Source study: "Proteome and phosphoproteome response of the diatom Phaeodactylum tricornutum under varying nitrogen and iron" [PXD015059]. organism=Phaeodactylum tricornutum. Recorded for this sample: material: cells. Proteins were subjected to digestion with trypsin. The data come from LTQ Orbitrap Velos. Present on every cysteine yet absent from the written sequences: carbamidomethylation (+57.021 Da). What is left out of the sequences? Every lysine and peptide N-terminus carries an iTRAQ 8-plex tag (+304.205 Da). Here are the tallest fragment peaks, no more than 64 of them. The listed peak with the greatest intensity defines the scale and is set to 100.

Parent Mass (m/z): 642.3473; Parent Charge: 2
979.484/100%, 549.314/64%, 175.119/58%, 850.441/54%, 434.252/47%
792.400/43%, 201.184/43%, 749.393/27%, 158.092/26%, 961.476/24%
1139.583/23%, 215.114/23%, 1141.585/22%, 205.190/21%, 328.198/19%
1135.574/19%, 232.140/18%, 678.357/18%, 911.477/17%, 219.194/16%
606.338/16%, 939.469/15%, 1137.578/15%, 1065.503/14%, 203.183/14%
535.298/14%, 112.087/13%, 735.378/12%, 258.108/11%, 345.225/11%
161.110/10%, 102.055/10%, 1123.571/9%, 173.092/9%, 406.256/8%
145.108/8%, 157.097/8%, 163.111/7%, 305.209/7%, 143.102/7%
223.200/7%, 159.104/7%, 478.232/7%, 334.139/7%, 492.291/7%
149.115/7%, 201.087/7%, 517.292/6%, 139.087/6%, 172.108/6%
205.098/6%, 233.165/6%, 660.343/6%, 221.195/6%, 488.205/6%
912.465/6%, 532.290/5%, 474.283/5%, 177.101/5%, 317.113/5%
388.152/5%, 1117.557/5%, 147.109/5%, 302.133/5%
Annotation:
- y1 +R, 175.119
- y2 +G, 232.140
- y3 +L, 345.225
- y4 +F, 492.291
- y5 +G, 549.314
- y6 +E, 678.357
- y7 +A, 749.393
- y8 +T, 850.441
- b1 +E, 434.252
- b2 +T, 535.298
- b3 +A, 606.338
- b4 +E, 735.378
- b5 +G, 792.400
- b6 +F, 939.469
- y1-NH3, 158.092
- y2-NH3, 215.114
- y3-NH3, 328.198
- y4-H2O, 474.283
- y5-NH3, 532.290
- y6-H2O, 660.343
- b2-H2O, 517.292
- a1, 406.256
- a6, 911.477
- TA internal, 173.092
- GF-CO internal, 177.101
- AE internal, 201.087
- GF internal, 205.098
- AEG internal, 258.108
- TAE internal, 302.133
- EGF internal, 334.139
- immonium E, 102.055
- immonium R-NH3, 112.087
Putative peptide: ETAEGFLGR
Probability correct: 99%
Monoisotopic mass: 1282.6824 Da
Backbone bonds with an ion: 8 of 8
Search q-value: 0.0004
Source protein: Heat shock protein 70 (PTTT1_LOCUS3339, A0A8J9X113)
Precursor neutral mass: 1282.680 Da
Order taken from the database: none